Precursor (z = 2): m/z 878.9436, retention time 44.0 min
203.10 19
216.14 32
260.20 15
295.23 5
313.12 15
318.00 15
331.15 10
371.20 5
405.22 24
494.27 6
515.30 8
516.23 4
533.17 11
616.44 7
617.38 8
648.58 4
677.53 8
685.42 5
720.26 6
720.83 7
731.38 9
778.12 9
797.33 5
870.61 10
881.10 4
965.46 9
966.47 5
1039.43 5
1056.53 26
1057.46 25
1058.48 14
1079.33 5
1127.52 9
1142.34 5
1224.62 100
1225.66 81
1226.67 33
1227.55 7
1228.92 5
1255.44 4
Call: AMDSKPAPVEDNLELK
Conf.: 0.99
Could also be: -
Chemical formula: C75H125N19O27S
Theoretical neutral mass: 1755.8713 Da
Precursor error: +0.8 ppm
Backbone bonds with an ion: 10 of 15
Precursor neutral mass: 1755.873 Da
Specificity: one end was not made by the enzyme
Order not fixed by the main ion series: A1-M2, P8-E10, L13-E14, L15-K16
Peak annotations:
- y11, 1224.62
- y11 isotope, 1225.66
- y9, 1056.53
- b4, 405.22
- b2, 203.10
- b3, 318.00
- y2, 260.20
- b5, 533.17
- y6, 731.38
- y14(2+), 778.12
- y10, 1127.52
- b5-H2O, 515.30
- y5, 616.44
- y13(2+), 720.83
- y3-H2O, 371.20
- y9-NH3, 1039.43
- b12, 1255.44

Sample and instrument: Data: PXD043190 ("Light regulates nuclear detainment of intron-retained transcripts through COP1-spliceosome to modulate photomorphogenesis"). The material is from Arabidopsis thaliana. The sample: genotype: DCS6 overexpression (YFP tag); treatment: immunoprecipitation bait DCS6 (YFP tag). Enzyme: trypsin. The measurements used Orbitrap Fusion as the mass spectrometer and HCD for fragmentation. Fragment tolerance: 0.5 m/z.